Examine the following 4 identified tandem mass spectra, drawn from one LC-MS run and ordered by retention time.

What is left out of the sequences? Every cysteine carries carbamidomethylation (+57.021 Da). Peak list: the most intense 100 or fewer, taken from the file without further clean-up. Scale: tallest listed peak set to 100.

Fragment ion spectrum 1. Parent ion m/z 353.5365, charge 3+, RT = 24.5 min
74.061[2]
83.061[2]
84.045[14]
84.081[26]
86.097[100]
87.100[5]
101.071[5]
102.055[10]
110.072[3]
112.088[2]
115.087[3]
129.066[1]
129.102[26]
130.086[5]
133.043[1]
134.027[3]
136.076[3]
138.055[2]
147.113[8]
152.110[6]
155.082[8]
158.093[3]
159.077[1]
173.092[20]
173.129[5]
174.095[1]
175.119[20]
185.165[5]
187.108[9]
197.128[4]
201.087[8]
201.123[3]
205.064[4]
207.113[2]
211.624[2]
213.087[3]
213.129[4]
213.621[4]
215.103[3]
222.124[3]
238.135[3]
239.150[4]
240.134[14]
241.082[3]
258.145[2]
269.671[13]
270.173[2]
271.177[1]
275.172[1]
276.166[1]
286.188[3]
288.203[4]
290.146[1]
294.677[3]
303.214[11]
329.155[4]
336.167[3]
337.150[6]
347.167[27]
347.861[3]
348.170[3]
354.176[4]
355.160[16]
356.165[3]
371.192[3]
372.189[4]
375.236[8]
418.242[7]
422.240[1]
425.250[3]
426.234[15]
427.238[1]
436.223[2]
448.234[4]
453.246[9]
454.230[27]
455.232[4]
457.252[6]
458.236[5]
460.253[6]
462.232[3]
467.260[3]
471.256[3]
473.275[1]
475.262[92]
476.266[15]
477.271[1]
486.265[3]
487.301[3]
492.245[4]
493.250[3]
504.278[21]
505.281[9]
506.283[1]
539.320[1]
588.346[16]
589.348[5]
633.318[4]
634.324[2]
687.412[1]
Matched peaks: y1 (147.113); y1^2 (74.061); y2 (303.214); y2^2 (152.110); y3 (418.242); y4 (475.262); y4^2 (238.135); y5 (588.346); y5^2 (294.677); y6 (687.412); b3 (372.189); b4 (471.256); y1-18 (129.102); y1-17 (130.086); y2-17 (286.188); y4-18 (457.252); y4-17 (458.236); b2-18 (239.150); b2-17 (240.134); b3-17 (355.160); b4-18 (453.246); b4-17 (454.230); b8-17^2 (448.234); a1 (101.071); prec-17^3 (347.861); int(DV-28) (187.108); int(DV) (215.103); int(GDR) (329.155); Q-17 immonium (84.045); K-17 immonium (84.081); L/I immonium (86.097); R-17 immonium (112.088); L/I immonium iso1 (87.100); b3-17 iso1 (356.165); b4-17 iso1 (455.232); y4 iso1 (476.266); y4 iso2 (477.271); y5 iso1 (589.348)
What it could be:
1. QKDVLGDRK: almost certain, 99%

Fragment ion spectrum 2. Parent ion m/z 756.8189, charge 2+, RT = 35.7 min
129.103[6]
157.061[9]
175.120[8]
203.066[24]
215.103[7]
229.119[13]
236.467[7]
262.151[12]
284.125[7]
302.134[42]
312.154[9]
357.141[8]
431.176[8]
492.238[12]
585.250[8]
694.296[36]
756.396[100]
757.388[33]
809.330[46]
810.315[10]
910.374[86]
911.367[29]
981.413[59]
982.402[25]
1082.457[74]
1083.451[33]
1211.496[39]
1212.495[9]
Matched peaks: y1 (175.120); y2 (262.151); y4 (492.238); y6 (694.296); y7 (809.330); y8 (910.374); y9 (981.413); y10 (1082.457); y11 (1211.496); b2 (203.066); b3 (302.134); b4 (431.176); b3-18 (284.125); b6-18 (585.250); int(DV) (215.103); int(VE) (229.119); y10 iso1 (1083.451); y11 iso1 (1212.495)
What it could be:
1. SDVETATDSDTESR: almost certain, 99%

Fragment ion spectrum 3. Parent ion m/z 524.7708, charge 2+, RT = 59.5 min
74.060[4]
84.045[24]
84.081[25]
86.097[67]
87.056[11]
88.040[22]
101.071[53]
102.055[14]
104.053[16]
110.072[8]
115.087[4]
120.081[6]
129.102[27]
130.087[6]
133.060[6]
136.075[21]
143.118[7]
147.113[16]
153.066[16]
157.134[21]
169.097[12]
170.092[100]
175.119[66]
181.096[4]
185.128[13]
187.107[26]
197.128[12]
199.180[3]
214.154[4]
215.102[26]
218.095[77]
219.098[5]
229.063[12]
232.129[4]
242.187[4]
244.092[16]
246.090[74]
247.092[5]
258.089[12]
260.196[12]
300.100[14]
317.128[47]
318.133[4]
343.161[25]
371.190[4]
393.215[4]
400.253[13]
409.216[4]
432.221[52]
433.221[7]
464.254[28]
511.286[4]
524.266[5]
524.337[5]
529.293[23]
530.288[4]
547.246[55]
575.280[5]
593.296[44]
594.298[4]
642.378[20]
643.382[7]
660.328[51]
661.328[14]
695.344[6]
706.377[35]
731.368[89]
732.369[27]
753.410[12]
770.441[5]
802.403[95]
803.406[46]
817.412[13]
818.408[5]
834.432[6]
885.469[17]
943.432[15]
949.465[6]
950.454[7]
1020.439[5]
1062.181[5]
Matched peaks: y1 (147.113); y2 (260.196); y4 (464.254); y5 (593.296); y6 (706.377); y7 (834.432); y8 (949.465); b2 (215.102); b3 (343.161); y1-18 (129.102); y1-17 (130.087); y2-18 (242.187); y4-64 (400.253); y5-64 (529.293); y5-18 (575.280); y6-64 (642.378); y7-64 (770.441); y7-17 (817.412); y8-64 (885.469); a2 (187.107); int(QLE) (371.190); E-18 immonium (84.045); K-17 immonium (84.081); L/I immonium (86.097); D immonium (88.040); Q immonium (101.071); E immonium (102.055); M immonium (104.053); y5 iso1 (594.298); y6-64 iso1 (643.382)
What it could be:
1. VDQLEGM[+15.9949]LK: almost certain, 99%

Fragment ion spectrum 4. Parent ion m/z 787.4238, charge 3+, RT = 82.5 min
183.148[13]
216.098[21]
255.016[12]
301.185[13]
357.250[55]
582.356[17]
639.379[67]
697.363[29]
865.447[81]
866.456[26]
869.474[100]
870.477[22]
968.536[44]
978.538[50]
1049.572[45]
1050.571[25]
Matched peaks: y3 (357.250); y6 (582.356); y7 (639.379); y9 (869.474); y10 (968.536); b7 (697.363); b9 (865.447); b10 (978.538); b11 (1049.572); int(QS) (216.098); b9 iso1 (866.456); y9 iso1 (870.477); b11 iso1 (1050.571)
What it could be:
1. SPRPTSAPAIAQSQVTEGPGAPIK: highly likely, 90%

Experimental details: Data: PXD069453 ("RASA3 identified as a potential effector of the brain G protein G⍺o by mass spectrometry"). This one is from Mus musculus. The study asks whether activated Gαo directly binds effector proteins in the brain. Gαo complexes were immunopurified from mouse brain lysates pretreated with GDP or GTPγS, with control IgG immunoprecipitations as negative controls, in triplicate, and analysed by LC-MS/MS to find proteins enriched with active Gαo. Recorded for this sample: material: whole brain lysate immunoprecipitate; treatment: control IgG IP; extract: gel plug in-gel tryptic digest. Digestion of the proteins employed trypsin. The measurements were made on Q Exactive Plus.